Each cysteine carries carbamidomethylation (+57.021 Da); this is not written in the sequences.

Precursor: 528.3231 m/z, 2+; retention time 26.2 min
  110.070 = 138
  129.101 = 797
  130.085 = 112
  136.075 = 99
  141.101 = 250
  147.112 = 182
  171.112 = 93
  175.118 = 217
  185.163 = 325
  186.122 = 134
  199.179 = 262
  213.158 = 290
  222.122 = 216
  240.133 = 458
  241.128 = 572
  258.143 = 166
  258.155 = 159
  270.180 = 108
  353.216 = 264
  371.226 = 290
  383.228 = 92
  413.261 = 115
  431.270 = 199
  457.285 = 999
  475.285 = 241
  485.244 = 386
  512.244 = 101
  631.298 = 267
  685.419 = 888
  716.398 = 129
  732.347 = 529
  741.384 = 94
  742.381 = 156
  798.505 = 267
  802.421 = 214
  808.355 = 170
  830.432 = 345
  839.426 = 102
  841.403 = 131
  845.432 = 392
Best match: EKLPISIQK, probability 99%
Molecular formula: C48H86N12O14
Theoretical neutral mass: 1054.6386 Da
Precursor mass error: -6.6 ppm
Explained intensity: 33%
Cleavages seen: 4 of 8
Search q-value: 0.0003
Protein: Glycosyl transferase family 2 (Fjoh_1032, A5FL59)
Position in protein: 281-289
Organism: Flavobacterium johnsoniae
Observed mass: 1054.632 Da
Order not shown by the fragments: E1-K2, P4-I5, S6-Q8
Ion assignments: y1-H2O (129.101), y1-NH3 (130.085), y1 (147.112), b2-H2O (240.133), b2 (258.143), b3-H2O (353.216), b3 (371.226), y4 (475.285), y6 (685.419), y7 (798.505)

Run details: Taxonomy: Flavobacterium johnsoniae UW101. Sample details: strain: UW101; material: soluble fraction; extract: SDS-PAGE gel bands, trypsin digest. Proteolytic enzyme: trypsin. MS/MS acquired on Orbitrap Fusion Lumos.